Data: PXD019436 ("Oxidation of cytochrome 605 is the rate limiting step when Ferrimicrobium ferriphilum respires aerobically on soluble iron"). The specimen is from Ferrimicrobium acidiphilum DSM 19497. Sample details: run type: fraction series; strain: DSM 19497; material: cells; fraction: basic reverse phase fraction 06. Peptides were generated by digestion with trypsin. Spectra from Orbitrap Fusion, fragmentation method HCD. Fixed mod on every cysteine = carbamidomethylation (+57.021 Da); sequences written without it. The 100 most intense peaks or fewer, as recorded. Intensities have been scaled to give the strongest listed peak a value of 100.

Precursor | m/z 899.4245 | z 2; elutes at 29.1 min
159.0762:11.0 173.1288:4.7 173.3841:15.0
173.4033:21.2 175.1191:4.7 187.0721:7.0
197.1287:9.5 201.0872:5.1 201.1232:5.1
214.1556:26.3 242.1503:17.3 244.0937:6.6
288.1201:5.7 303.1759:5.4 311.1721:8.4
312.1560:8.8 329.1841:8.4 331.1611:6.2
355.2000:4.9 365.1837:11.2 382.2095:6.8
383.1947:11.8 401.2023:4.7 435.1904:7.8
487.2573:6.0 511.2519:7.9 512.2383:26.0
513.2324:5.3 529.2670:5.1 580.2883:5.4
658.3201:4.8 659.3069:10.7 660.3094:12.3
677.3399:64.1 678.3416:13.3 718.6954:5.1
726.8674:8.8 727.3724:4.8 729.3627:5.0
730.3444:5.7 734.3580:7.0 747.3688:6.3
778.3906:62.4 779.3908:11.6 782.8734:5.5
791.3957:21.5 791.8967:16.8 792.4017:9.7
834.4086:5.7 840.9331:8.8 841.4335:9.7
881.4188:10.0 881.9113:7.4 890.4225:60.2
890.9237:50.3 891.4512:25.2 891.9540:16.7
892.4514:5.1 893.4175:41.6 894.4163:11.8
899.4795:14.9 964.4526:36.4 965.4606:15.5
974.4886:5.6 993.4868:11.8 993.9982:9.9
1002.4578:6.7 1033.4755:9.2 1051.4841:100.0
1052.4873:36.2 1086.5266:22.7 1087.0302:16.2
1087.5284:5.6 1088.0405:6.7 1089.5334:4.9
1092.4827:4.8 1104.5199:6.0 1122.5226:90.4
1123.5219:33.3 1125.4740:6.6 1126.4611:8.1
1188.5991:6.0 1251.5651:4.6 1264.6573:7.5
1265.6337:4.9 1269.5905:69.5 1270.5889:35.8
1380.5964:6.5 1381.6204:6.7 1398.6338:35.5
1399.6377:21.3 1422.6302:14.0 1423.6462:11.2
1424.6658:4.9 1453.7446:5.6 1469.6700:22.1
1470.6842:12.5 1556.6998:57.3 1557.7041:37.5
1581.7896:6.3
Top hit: QLSAEFASAN[+0.9840]TPGGYQR
Match confidence: 99%
PTMs: deamidation on N10; Formula: C77H116N22O28; Precursor error: +0.8 ppm; Explained intensity: 73%; Bond coverage: 13 of 16; Species: Ferrimicrobium acidiphilum; Residues the ladder does not order: Q1-L2, G13-Y15
Assigned peaks: y1 at 175.1191; y2 at 303.1759; y5 at 580.2883; y6 at 677.3399; y7 at 778.3906; y8 at 893.4175; y9 at 964.4526; y10 at 1051.4841; y11 at 1122.5226; y12 at 1269.5905; y13 at 1398.6338; y14 at 1469.6700; y15 at 1556.6998; b2 at 242.1503; b3 at 329.1841; b5 at 529.2670; b7 at 747.3688; b8 at 834.4086; y6-NH3 at 660.3094; y10-H2O at 1033.4755; y11-H2O at 1104.5199; y12-H2O at 1251.5651; y13-NH3 at 1381.6204; b3-H2O at 311.1721; b3-NH3 at 312.1560; b4-H2O at 382.2095; b4-NH3 at 383.1947; b5-H2O at 511.2519; b5-NH3 at 512.2383; b6-H2O at 658.3201; b6-NH3 at 659.3069; b7-H2O at 729.3627; b7-NH3 at 730.3444; b10-H2O at 1002.4578; a2 at 214.1556; parent-H2O++ at 890.4225; int SA at 159.0762; int LS-CO at 173.1288; int AN[+0.9840] at 187.0721; int AE at 201.0872; int LS at 201.1232; int SAE at 288.1201; int LSAE at 401.2023; int SAEF at 435.1904; y6 iso1 at 678.3416; y7 iso1 at 779.3908; parent-H2O++ iso1 at 890.9237; y8 iso1 at 894.4163; y9 iso1 at 965.4606; y10 iso1 at 1052.4873; y11 iso1 at 1123.5219; y12 iso1 at 1270.5889; y13 iso1 at 1399.6377; y14 iso1 at 1470.6842; y15 iso1 at 1557.7041